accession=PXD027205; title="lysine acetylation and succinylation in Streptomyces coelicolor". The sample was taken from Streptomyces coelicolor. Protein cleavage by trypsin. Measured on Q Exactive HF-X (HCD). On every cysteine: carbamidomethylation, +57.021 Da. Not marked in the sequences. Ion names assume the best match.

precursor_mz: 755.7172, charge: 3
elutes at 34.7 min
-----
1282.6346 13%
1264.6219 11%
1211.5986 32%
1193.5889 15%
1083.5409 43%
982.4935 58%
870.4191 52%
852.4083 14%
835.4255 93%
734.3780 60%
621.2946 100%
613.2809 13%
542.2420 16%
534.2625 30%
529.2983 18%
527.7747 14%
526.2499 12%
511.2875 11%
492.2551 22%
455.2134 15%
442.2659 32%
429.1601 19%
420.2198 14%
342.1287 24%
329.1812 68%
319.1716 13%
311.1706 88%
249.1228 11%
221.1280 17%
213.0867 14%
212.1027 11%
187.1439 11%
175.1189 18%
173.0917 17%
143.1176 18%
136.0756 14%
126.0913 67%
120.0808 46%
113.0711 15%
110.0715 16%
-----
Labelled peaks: 621.2946 y6; 835.4255 y8; 311.1706 b3-H2O; 329.1812 b3; 126.0913 immonium K(ac)-NH3; 734.3780 y7; 982.4935 y9; 870.4191 b8; 120.0808 immonium F; 1083.5409 y10; 1211.5986 y12; 442.2659 b4; 534.2625 y5; 342.1287 int. PDE; 492.2551 b9++; 429.1601 int. SPDE; 175.1189 y1; 529.2983 b5; 143.1176 immonium K(ac); 173.0917 int. AT; 221.1280 int. TF-CO; 1193.5889 y12-H2O; 455.2134 int. PDEL; 527.7747 b10++; 420.2198 y4; 852.4083 b8-H2O; 213.0867 int. PD; 319.1716 y3; 1282.6346 y13; 526.2499 int. PDELA; 1264.6219 y13-H2O; 511.2875 b5-H2O; 249.1228 int. TF
Interpretation: ASK[Acetyl]ISPDELAGATFTISNTGSR - confident, 98%
Elemental formula: C96H157N27O36 | Bonds covered: 15 of 21 | Protein match: Dihydrolipoamide acetyltransferase component of pyruvate dehydrogenase complex (sucB, Q9S2Q5) | Protein's organism: Streptomyces coelicolor | Order not shown by the fragments: A1-K3, P6-E8, G11-A12, G20-S21